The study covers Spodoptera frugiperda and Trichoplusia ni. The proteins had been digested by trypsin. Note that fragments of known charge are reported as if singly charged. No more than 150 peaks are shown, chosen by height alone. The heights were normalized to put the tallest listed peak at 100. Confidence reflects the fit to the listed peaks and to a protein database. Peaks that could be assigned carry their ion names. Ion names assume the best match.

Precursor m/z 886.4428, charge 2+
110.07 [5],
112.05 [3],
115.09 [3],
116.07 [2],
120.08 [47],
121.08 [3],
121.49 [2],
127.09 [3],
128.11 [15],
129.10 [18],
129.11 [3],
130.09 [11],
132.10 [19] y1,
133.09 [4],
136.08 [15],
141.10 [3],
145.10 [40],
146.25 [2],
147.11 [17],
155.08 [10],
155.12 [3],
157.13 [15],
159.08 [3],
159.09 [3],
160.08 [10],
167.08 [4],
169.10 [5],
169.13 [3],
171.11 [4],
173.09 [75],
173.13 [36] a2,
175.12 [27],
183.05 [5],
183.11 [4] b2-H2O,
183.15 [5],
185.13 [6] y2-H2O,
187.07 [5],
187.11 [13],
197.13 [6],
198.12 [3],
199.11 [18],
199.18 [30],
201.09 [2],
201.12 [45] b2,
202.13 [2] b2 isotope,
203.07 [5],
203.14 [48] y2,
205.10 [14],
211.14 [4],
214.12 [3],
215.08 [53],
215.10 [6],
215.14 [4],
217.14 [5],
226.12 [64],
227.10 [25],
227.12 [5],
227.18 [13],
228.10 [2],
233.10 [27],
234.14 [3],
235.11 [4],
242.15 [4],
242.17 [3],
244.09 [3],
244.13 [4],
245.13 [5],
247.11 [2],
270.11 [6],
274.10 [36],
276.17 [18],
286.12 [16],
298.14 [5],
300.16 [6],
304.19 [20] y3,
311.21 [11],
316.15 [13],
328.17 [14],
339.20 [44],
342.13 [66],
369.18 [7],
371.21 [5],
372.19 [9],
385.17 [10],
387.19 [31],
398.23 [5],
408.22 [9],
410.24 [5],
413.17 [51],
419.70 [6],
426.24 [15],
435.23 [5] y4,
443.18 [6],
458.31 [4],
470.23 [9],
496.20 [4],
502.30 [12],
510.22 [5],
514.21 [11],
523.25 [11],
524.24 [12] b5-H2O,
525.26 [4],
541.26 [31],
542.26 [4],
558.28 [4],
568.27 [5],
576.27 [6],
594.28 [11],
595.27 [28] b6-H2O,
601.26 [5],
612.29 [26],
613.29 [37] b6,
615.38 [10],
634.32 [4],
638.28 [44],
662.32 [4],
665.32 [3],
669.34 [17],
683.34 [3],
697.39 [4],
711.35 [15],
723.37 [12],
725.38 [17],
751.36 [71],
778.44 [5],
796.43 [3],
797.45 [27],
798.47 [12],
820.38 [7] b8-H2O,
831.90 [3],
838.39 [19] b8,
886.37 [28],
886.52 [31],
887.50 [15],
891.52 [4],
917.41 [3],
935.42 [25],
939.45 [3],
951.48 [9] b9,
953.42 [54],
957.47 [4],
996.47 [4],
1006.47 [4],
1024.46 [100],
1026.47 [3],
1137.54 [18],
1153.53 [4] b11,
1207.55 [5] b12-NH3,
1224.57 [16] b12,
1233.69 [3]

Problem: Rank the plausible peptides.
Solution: VTPEDAPQISDAIMTAL
Chance of being right: 0.99

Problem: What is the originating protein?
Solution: SFRICE_008262 (SFRICE_008262, A0A2H1VCV7, Spodoptera frugiperda), residues 649 to 665; it is shared, with other genes numbering 2.